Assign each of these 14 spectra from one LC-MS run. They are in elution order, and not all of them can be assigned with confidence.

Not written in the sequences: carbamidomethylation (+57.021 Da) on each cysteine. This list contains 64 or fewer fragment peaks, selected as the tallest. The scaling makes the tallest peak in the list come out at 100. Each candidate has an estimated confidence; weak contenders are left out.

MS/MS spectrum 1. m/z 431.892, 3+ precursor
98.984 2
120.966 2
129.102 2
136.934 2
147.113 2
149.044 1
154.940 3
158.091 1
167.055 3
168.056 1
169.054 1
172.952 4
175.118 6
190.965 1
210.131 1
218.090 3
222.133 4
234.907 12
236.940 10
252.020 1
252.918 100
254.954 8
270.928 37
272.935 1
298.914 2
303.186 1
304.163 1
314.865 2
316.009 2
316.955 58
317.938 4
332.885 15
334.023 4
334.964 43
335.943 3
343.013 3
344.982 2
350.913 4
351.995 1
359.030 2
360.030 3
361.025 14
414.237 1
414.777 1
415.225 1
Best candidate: unidentified

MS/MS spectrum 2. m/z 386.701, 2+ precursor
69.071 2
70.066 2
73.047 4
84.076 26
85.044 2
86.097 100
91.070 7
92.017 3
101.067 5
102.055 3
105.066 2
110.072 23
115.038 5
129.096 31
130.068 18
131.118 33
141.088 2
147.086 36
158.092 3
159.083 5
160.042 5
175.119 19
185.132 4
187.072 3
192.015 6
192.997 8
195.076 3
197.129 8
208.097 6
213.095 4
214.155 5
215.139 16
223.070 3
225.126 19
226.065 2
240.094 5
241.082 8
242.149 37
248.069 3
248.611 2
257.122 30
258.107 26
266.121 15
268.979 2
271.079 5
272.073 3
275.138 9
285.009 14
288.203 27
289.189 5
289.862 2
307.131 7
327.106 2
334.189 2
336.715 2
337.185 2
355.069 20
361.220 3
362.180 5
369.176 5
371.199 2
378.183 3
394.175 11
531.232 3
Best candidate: no peptide assigned

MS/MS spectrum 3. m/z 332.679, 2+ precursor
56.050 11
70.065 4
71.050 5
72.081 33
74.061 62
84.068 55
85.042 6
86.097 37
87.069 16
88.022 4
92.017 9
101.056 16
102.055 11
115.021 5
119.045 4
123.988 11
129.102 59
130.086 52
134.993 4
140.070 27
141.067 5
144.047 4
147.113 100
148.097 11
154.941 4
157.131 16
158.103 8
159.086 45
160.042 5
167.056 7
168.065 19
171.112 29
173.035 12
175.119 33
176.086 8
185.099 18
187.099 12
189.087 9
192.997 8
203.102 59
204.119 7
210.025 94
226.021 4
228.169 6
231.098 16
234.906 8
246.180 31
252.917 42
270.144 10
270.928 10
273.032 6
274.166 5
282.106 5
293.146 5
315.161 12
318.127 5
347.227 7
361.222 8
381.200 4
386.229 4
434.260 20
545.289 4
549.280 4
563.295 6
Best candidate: no reliable match

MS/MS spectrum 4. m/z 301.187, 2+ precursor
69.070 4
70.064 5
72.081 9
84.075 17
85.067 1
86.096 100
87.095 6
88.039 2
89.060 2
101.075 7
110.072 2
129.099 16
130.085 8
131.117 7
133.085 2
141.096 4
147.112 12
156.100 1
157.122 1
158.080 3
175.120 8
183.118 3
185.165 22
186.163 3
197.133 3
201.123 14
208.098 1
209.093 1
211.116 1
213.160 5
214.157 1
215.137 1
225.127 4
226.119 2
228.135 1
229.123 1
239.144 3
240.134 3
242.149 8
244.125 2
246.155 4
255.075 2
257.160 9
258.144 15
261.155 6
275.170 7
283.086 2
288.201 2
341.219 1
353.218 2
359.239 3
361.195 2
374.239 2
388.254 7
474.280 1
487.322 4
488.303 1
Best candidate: no confident match

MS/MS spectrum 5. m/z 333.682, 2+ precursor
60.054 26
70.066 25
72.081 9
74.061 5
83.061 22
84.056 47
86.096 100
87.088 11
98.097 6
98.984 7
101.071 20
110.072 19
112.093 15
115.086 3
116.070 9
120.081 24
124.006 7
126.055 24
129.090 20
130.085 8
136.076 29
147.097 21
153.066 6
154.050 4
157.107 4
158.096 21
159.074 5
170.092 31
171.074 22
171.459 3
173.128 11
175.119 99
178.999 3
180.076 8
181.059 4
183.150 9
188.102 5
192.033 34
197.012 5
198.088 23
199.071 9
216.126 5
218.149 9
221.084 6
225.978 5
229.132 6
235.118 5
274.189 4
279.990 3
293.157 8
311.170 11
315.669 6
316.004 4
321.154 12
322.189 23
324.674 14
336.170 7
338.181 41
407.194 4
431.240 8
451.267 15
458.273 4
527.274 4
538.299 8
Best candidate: unidentified

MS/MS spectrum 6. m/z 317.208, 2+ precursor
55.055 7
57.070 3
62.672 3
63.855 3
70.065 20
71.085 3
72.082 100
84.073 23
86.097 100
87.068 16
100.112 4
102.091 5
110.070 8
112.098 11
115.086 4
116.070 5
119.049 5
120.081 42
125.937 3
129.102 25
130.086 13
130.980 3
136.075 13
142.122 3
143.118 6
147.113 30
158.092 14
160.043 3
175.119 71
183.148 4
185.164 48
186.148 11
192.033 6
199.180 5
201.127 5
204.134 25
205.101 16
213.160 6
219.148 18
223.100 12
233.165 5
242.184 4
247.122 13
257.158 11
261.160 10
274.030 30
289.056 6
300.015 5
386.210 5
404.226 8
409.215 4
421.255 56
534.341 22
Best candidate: no confident match

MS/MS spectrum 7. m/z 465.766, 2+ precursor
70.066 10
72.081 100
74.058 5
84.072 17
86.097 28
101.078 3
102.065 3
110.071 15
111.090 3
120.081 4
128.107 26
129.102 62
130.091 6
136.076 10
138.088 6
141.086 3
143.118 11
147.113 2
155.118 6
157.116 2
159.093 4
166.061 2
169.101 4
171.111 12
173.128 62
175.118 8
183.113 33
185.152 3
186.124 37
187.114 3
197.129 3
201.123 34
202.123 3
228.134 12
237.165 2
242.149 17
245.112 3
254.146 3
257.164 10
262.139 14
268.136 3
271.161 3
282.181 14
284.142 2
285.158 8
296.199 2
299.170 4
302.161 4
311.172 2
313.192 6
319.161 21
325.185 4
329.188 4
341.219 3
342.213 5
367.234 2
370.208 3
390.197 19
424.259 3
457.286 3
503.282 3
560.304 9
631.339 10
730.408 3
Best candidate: no peptide assigned

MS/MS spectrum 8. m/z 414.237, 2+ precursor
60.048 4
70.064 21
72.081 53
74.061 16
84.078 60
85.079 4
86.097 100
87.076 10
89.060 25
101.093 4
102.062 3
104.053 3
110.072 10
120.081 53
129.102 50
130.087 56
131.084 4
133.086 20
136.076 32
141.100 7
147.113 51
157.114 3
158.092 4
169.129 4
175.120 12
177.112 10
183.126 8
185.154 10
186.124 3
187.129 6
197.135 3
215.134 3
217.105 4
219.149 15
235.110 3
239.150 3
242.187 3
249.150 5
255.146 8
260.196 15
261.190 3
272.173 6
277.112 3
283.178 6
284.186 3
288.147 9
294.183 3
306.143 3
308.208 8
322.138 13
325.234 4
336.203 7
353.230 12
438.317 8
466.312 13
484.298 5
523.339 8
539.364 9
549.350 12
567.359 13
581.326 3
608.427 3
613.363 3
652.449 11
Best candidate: no confident match

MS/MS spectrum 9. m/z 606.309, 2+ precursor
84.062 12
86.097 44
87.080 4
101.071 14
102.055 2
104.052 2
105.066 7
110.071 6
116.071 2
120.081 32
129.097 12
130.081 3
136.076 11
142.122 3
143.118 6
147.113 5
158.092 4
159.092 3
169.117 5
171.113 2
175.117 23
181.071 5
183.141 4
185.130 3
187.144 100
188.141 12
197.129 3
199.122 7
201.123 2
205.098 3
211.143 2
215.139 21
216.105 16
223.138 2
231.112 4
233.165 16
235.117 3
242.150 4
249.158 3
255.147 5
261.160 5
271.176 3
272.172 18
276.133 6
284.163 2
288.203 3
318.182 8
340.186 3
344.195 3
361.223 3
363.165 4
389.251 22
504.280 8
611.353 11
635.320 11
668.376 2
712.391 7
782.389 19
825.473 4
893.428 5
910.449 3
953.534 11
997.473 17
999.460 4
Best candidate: TLSQFMDTLR [very high]
PTMs: none
Calculated monoisotopic mass: 1210.6016 Da
Explained intensity: 58%
Species: Mus musculus
Marked peaks: 187.144 -> a2, 86.097 -> imm L/I, 120.081 -> imm F, 175.117 -> y1, 389.251 -> y3, 215.139 -> b2, 782.389 -> y6, 997.473 -> y8, 101.071 -> imm Q, 635.320 -> y5, 504.280 -> y4, 276.133 -> int QF, 893.428 -> y7-17, 158.092 -> y1-17, 363.165 -> int SQF, 197.129 -> b2-18, 910.449 -> y7, 271.176 -> y2-17, 288.203 -> y2, 284.163 -> b3-18, 104.052 -> imm M, 201.123 -> int LS

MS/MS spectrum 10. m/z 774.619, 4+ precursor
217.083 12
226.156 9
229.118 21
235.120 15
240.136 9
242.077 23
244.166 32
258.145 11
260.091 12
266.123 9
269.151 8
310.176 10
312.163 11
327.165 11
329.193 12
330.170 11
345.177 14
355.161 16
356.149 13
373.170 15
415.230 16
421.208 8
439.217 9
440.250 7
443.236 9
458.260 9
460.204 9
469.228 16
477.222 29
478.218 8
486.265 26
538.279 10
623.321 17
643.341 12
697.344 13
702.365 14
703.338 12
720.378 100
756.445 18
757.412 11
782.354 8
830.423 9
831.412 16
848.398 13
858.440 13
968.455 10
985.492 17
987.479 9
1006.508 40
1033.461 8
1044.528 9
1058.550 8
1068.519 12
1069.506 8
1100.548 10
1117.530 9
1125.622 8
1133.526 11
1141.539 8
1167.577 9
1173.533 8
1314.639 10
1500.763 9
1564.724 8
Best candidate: TVLDSGISELM[Oxidation]THMWFVM[Oxidation]HQPHAGNPK [low]; alternatively TVLDSGISELM[Oxidation]THM[Oxidation]WFVMHQPHAGNPK [very low]; alternatively TVLDSGISELMTHM[Oxidation]WFVM[Oxidation]HQPHAGNPK [very low]
The doubt is over which residue is modified.
Species: Mus musculus
Marked peaks, taking the likeliest candidate: 720.378 -> y7, 244.166 -> y2, 477.222 -> int PHAGN, 486.265 -> y5, 985.492 -> y9, 623.321 -> y6, 415.230 -> y4, 831.412 -> y8-17, 373.170 -> int LDSG, 235.120 -> y5-17^2, 345.177 -> int SGIS, 848.398 -> y14^2, 258.145 -> int SGI, 312.163 -> y6^2, 968.455 -> y9-17, 226.156 -> y2-18, 266.123 -> int HAG, 1564.724 -> y13

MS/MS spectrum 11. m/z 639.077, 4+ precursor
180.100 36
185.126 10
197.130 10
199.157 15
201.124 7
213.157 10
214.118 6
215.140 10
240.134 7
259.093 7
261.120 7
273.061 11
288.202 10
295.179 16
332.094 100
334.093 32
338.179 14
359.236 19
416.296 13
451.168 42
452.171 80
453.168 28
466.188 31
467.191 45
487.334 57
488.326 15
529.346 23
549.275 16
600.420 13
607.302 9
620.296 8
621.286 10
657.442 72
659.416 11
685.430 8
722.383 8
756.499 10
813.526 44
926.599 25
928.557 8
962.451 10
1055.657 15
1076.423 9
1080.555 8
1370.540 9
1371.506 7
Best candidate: LM[Oxidation]ESHGFEEYMKELGVGLALRK [moderate]; alternatively LMESHGFEEYM[Oxidation]KELGVGLALRK [very low]
The doubt is over which residue is modified.
Species: Mus musculus
Marked peaks, taking the likeliest candidate: 657.442 -> y6, 487.334 -> y4, 813.526 -> y8, 926.599 -> y9, 1055.657 -> y10, 416.296 -> y3, 600.420 -> y5, 756.499 -> y7, 1076.423 -> b9, 1370.540 -> b11, 214.118 -> int GVG

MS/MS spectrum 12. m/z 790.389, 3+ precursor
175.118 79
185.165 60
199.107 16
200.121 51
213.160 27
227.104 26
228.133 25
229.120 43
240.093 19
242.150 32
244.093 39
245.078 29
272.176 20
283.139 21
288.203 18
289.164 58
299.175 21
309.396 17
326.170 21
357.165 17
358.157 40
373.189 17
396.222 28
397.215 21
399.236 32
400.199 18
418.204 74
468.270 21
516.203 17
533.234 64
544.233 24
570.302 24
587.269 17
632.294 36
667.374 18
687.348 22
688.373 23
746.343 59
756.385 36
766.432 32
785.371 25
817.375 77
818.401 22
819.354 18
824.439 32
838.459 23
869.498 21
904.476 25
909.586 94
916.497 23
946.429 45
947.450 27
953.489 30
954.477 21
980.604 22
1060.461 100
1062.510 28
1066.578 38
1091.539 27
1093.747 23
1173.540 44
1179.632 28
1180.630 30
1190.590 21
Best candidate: unidentified

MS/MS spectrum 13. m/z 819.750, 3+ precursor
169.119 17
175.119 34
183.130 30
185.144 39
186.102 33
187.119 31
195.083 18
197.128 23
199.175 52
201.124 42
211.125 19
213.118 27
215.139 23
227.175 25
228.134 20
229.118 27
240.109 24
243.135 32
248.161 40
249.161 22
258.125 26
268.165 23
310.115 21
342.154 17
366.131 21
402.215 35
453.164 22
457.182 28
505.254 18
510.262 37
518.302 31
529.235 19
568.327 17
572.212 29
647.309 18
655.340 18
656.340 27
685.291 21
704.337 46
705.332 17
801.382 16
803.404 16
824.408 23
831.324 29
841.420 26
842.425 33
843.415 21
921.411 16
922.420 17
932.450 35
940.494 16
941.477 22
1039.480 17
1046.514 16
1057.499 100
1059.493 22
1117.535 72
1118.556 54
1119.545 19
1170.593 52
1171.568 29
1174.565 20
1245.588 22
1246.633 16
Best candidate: LLFGHSTEGDILELIDGHFDTK [high]
PTMs: none
Calculated monoisotopic mass: 2456.2224 Da
Explained intensity: 27%
Species: Mus musculus
Marked peaks: 1057.499 -> b10, 1170.593 -> b11, 704.337 -> y6, 248.161 -> y2, 510.262 -> y4, 932.450 -> y8, 842.425 -> y15-18^2, 457.182 -> int DGHF, 227.175 -> b2, 310.115 -> int DGH, 1174.565 -> y10, 647.309 -> y5, 1039.480 -> b10-18, 568.327 -> b5

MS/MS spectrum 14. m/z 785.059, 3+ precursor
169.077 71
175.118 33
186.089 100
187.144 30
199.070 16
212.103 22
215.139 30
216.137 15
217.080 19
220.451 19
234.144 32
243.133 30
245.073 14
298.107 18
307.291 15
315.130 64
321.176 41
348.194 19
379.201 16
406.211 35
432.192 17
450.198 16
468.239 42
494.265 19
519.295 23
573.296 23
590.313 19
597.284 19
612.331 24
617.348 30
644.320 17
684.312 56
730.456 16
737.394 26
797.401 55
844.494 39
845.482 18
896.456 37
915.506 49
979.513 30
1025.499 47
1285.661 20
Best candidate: no peptide assigned

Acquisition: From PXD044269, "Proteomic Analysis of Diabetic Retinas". The sample comes from Mus musculus. The study asks how diabetes changes the retinal proteome and O-glycoproteome in mice. Retinas from streptozotocin-induced diabetic and vehicle-treated control mice were taken 12 weeks after injection and analysed by global GeLC-MS/MS proteomics, with a separate O-glycan enriched workflow. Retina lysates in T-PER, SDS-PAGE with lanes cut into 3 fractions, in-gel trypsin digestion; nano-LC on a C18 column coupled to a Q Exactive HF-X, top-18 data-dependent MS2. Cleaved with trypsin.